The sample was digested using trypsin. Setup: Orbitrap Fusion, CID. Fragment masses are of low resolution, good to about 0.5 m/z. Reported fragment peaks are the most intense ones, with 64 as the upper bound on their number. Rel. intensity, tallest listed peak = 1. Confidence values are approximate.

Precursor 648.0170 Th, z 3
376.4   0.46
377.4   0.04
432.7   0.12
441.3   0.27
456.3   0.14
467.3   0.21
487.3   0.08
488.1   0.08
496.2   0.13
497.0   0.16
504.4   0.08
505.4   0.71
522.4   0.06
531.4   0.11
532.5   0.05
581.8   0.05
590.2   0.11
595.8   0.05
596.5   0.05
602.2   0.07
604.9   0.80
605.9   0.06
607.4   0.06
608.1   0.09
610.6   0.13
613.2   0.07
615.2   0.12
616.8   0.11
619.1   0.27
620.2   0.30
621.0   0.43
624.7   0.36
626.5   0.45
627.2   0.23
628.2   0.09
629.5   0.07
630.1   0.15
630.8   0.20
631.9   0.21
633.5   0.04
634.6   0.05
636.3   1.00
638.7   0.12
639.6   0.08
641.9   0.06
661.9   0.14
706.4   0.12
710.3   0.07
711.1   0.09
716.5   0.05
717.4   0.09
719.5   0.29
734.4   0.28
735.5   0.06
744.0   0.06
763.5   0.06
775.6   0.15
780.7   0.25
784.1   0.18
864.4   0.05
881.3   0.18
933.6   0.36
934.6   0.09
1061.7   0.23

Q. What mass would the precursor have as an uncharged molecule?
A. 1941.029 Da, i.e. (m/z − 1.00728) × 3.

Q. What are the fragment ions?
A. 376.4 -> y1 +K[TMT6plex], 620.2 -> y3 +DE, 734.4 -> y4 +N, 881.3 -> y5 +M[Oxidation], 441.3 -> y5++, 590.2 -> y7++ +K[Acetyl]Q, 744.0 -> y10++ +YSG, 456.3 -> b2 +[TMT6plex]-LI, 706.4 -> b4 +YS, 763.5 -> b5 +G, 933.6 -> b6 +K[Acetyl], 467.3 -> b6++, 1061.7 -> b7 +Q, 531.4 -> b7++, 604.9 -> b8++ +M[Oxidation], 661.9 -> b9++ +N, 719.5 -> b10++ +D, 784.1 -> b11++ +E, 487.3 -> y2-H2O, 716.5 -> y4-H2O, 717.4 -> y4-NH3, 864.4 -> y5-NH3, 522.4 -> b7-H2O++, 595.8 -> b8-H2O++, 505.4 -> y2 or y6++, 377.4 -> y1 iso1, 735.5 -> y4 iso1, 934.6 -> b6 iso1

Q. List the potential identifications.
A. [TMT6plex]-LIYSGK[Acetyl]QM[Oxidation]NDEK[TMT6plex] (99%)

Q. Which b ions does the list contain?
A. b2, b4, b5, b6, b7, b8, b9, b10 and b11.

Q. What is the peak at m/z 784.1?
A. The ion at m/z 784.1 is b11++, corresponding to the first 11 residues (LIYSGKQMNDE), charge 2+.